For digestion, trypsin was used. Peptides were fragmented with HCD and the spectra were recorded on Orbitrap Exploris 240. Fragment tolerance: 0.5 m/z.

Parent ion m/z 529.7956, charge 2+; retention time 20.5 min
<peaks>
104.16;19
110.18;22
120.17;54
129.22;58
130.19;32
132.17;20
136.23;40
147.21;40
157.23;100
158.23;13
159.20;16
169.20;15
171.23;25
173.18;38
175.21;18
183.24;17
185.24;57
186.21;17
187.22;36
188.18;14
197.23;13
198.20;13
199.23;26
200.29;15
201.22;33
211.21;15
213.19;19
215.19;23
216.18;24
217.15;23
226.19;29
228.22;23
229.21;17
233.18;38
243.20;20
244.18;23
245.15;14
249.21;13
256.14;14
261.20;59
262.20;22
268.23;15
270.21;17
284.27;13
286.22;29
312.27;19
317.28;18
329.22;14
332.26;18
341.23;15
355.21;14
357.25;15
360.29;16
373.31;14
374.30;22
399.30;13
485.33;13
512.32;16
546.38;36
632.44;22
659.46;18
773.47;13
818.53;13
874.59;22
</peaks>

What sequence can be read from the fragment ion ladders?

The precursor sits at m/z 529.7956 with charge 2+, so the neutral mass is 1057.577 Da.

y series, C-terminal end first, starting from the mass of water plus a proton (19.018):
y1 147.21: +128.19 = K/Q
y2 261.20: +113.99 = N
y3 374.30: +113.10 = L/I
y5 546.38: +172.08 = a gap, perhaps A + T, or D + G
y6 659.46: +113.08 = L/I
y7 773.47: +114.01 = N
y8 874.59: +101.12 = T
Mass difference, last y ion to MH+: 183.99 = a gap, perhaps A + L/I, or P + S

b series, read from the N-terminus, starting from a proton (1.007):
b2 185.24: +184.23 = a gap, perhaps A + L/I, or P + S
b3 286.22: +100.98 = T

So far the sequence reads [gap 184.23]TNL[gap 172.08]LN(K/Q), with masses in place of the unread parts. L = Leu or Ile.

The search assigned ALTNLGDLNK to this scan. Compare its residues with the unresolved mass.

184.23: AL, 184.121 by calculation
172.08: GD, 172.048 by calculation
The peptide's calculated mass is 1057.577 Da.

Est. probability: 99%
Interpreted peaks:
- y1-H2O, 129.22
- y1, 147.21
- a2, 157.23
- b2, 185.24
- y2-H2O, 243.20
- y2-NH3, 244.18
- y2, 261.20
- b3-H2O, 268.23
- b3, 286.22
- y3-NH3, 357.25
- y3, 374.30
- y5, 546.38
- y6, 659.46
- y7, 773.47
- y8, 874.59